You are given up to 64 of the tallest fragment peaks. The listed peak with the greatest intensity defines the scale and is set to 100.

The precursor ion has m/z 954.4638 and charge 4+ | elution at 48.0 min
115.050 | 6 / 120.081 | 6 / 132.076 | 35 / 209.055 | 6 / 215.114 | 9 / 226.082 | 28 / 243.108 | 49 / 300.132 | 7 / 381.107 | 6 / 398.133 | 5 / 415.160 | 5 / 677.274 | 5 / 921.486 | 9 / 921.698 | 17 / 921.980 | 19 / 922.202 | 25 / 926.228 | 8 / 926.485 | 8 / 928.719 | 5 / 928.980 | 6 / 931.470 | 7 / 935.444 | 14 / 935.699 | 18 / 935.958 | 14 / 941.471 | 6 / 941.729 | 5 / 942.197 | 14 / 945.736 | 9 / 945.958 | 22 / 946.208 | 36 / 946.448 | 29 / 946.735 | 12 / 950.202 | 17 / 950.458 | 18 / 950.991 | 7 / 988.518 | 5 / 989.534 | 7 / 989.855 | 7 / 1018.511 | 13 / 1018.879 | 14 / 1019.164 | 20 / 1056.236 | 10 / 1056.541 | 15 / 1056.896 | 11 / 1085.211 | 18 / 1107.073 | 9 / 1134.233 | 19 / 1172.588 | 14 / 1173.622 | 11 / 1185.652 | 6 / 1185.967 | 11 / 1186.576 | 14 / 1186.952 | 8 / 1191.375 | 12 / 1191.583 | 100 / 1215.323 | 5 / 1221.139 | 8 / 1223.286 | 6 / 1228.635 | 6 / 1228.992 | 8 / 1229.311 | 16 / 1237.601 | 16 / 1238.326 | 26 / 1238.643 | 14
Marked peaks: 1018.51: y27^3+ | 1085.21: y29^3+ | 1134.23: y30^3+ | 1172.59: y31^3+ | 1191.58: y32^3+ | 243.11: b2 | 300.13: b3 | 415.16: b4 | 226.08: b2-NH3 | 398.13: b4-NH3 | 1186.58: b11-NH3 | 215.11: a2 | 950.20: prec-NH3^4+ | 120.08: imm(F) | 950.46: prec-NH3^4+ isotope
Possible sequences:
* NQGDFSLSVRVGDQVTHIRIQNSGDFYDLYGGEK: uncertain

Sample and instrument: The specimen is from Homo sapiens. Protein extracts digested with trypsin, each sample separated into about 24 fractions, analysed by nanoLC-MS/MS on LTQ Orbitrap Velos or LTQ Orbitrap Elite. Digest: trypsin. Dissociation method: HCD.